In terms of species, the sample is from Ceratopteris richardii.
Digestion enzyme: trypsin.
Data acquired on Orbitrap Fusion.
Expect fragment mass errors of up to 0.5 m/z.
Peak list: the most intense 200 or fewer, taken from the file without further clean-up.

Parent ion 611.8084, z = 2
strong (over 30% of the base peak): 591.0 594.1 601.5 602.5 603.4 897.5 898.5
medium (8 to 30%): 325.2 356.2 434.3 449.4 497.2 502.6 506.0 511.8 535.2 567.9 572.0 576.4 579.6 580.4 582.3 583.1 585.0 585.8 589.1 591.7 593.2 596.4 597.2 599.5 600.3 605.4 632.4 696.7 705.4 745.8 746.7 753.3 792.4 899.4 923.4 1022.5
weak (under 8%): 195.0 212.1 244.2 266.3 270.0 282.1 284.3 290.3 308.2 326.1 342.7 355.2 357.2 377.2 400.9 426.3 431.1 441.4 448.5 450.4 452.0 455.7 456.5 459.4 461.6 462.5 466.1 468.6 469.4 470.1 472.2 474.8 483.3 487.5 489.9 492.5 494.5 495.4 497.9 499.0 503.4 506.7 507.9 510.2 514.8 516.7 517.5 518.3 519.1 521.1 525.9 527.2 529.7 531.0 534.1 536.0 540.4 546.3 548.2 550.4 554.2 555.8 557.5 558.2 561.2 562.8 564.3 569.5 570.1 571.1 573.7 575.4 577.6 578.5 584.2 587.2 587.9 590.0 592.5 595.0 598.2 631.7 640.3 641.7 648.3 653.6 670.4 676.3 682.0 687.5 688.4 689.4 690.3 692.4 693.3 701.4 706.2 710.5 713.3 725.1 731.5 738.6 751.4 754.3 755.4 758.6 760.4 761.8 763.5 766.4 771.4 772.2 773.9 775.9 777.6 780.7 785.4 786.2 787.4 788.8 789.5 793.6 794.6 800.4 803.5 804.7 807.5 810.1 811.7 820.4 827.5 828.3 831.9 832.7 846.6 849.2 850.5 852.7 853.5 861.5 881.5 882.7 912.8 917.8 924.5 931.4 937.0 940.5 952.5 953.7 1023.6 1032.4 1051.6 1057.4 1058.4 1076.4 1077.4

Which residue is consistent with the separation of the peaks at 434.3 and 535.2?
The gap equals 100.9 and corresponds to threonine (T), which has a residue mass of 101.0.

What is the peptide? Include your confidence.
VTVMSGLTGSDR
Chance of being right: 0.99

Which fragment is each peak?
377.2 y3
434.3 y4
535.2 y5
648.3 y6
705.4 y7
792.4 y8
923.4 y9
1022.5 y10
511.8 y10(2+)
670.4 b7-H2O
771.4 b8-H2O
536.0 y5 M+1
706.2 y7 M+1
772.2 b8-H2O M+1
793.6 y8 M+1
924.5 y9 M+1
1023.6 y10 M+1

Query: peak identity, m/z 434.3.
m/z 434.3 is assigned as y4, that is, the last 4 residues (GSDR), charge 1+.

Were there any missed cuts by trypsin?
No.